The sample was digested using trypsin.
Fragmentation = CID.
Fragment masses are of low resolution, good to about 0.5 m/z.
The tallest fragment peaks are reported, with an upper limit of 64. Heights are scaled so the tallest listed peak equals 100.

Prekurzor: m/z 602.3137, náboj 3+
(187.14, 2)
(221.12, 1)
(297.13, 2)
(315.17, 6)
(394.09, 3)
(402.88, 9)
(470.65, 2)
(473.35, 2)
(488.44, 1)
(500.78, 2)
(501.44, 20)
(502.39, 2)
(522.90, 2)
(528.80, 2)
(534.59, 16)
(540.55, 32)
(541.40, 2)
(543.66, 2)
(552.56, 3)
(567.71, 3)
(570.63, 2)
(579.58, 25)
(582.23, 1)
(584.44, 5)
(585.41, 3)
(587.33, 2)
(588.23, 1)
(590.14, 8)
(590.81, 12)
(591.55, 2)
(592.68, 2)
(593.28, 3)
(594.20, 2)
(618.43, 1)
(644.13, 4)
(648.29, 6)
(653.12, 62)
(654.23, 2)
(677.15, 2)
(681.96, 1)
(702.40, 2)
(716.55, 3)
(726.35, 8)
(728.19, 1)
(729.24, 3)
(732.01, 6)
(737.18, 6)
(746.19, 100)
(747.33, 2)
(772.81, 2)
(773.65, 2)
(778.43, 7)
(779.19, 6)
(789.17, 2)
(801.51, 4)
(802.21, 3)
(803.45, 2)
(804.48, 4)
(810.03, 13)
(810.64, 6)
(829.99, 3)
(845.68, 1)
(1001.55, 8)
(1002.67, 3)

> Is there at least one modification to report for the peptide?
No modification to report.

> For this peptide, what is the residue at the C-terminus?
K = lysine.

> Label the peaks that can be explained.
702.40 y6, 1001.55 y9 +PTT, 501.44 y9^2, 579.58 y10^2 +R, 653.12 y11^2 +F, 746.19 y12^2 +W, 810.03 y13^2 +Q, 540.55 y13^3, 187.14 b2 +DA, 315.17 b3 +Q, 648.29 b5 +WF, 804.48 b6 +R, 829.99 b14^2, 534.59 y13-H2O^3, 297.13 b3-H2O, 1002.67 y9 isotope

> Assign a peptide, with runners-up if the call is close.
- DAQWFRPTTVDDLIK (0.99)